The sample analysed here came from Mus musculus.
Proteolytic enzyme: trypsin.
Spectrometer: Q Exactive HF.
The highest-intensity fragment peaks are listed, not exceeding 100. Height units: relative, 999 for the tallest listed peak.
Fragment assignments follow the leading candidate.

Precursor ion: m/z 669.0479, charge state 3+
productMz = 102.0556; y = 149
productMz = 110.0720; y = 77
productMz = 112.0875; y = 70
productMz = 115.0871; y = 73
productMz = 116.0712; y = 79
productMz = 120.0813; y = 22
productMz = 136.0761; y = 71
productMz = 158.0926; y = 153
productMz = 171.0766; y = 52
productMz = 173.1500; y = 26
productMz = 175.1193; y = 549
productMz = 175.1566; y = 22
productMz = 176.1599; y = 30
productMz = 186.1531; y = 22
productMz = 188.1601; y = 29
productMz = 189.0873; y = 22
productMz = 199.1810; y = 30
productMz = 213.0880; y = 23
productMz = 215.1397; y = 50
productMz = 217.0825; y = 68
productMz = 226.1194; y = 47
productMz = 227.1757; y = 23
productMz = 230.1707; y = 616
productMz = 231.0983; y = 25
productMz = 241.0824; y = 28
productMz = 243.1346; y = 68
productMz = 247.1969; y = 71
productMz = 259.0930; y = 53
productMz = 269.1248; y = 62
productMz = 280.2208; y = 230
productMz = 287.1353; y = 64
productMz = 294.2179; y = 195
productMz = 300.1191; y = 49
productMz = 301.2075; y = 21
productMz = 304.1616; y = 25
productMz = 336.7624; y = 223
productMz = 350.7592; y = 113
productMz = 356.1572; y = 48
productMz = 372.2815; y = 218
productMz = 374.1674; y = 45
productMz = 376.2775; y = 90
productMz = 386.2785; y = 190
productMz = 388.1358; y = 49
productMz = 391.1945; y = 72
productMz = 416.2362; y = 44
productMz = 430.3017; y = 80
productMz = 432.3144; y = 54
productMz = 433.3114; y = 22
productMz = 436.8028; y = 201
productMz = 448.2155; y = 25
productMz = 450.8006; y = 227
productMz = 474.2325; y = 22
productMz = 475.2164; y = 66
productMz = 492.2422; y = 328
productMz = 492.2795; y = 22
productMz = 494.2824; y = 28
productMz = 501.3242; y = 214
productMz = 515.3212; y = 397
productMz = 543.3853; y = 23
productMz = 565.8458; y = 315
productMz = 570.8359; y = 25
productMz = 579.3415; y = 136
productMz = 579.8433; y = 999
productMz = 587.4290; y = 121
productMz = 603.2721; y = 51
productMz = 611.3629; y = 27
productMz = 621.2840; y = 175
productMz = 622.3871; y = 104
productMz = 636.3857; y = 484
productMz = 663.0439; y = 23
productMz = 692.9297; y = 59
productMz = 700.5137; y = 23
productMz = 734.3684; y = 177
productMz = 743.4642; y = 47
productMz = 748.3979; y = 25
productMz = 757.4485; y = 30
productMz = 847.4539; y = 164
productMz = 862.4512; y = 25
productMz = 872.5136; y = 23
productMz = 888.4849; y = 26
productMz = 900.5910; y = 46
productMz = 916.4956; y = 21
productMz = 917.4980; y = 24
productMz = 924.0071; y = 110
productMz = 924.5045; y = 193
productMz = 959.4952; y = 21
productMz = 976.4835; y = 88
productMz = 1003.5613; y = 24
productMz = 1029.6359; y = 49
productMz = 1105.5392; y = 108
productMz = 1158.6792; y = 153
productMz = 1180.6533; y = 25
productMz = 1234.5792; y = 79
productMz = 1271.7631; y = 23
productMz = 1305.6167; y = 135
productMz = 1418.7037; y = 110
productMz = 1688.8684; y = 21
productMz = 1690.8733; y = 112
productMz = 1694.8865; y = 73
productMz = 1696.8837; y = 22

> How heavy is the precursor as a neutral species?
2004.122 Da. Working: subtract the proton mass 1.00728 from the m/z, then multiply by 3.

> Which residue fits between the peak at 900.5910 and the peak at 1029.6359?
The spacing of 129.0449 matches glutamine (Q) with deamidation, whose residue mass is 129.0426.

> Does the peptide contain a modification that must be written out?
Yes. Modification list: a TMT 6/10/11-plex tag on the N-terminus, a TMT 6/10/11-plex tag on K1 and deamidation on Q5.

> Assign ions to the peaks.
175.12 y1 +R
304.16 y2 +E
391.19 y3 +S
492.24 y4 +T
621.28 y5 +E
734.37 y6 +I
847.45 y7 +L
1105.54 y9 +Q[Deamidated]E
1234.58 y10 +E
1305.62 y11 +A
1418.70 y12 +L
587.43 b1 +[TMT6plex]-K[TMT6plex]
294.22 b1^2
700.51 b2 +L
350.76 b2^2
386.28 b3^2 +A
900.59 b4 +E
450.80 b4^2
1029.64 b5 +Q[Deamidated]
515.32 b5^2
1158.68 b6 +E
579.84 b6^2
1271.76 b7 +L
636.39 b7^2
692.93 b8^2 +I
757.45 b9^2 +E
158.09 y1-NH3
287.14 y2-NH3
374.17 y3-NH3
474.23 y4-H2O
475.22 y4-NH3
603.27 y5-H2O
570.84 b6-H2O^2
663.04 precursor-H2O^3
171.08 int. TS-H2O
189.09 int. TS
199.18 int. LI-CO
213.09 int. ET-H2O
215.14 int. EL-CO
217.08 int. SE
227.18 int. LI
231.10 int. ET
241.08 int. EQ[Deamidated]-H2O
243.13 int. EL
259.09 int. EQ[Deamidated]
388.14 int. EQ[Deamidated]E
102.06 immonium E
112.09 immonium R-NH3
230.17 cleaved tag

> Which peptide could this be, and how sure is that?
[TMT6plex]-K[TMT6plex]LAEQ[Deamidated]ELIETSER
Confidence: 99%

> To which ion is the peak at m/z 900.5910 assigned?
The signal at m/z 900.5910 is annotated b4: the first 4 residues (KLAE), charge 1+.